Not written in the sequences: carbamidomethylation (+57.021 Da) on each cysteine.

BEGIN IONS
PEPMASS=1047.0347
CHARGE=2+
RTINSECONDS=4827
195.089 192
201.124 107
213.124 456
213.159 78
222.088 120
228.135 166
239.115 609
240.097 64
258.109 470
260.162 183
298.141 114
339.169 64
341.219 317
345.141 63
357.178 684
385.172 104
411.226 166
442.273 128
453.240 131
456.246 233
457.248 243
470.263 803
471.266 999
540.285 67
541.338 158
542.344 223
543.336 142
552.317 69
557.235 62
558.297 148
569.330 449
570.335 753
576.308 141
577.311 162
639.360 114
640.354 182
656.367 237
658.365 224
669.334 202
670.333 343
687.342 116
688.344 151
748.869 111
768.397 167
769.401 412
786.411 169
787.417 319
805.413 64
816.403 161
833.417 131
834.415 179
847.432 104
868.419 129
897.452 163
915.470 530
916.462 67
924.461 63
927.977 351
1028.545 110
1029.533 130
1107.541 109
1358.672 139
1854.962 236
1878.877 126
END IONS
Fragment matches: {"y7": 656.367, "y14": 1358.672, "y19": 1854.962, "y19^2+": 927.977, "b2": 239.115, "b11": 1107.541, "b18^2+": 924.461, "y3-18": 228.135, "y4-18": 341.219, "y5-18": 470.263, "b18-18^2+": 915.470, "internal PAE": 298.141, "internal EIGG": 357.178, "internal SPAE": 385.172, "internal PAEI": 411.226}
First choice: THPGQTISAVDKDSPAEIGGL
Certainty: medium

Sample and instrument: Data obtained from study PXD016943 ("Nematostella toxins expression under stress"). This sample is of Nematostella vectensis origin. Recorded for this sample: material: whole polyps (3 females pooled); strain: North Carolina population; treatment: control (20 °C, normal conditions). Proteolysis was carried out with trypsin. Measured on Q Exactive (HCD).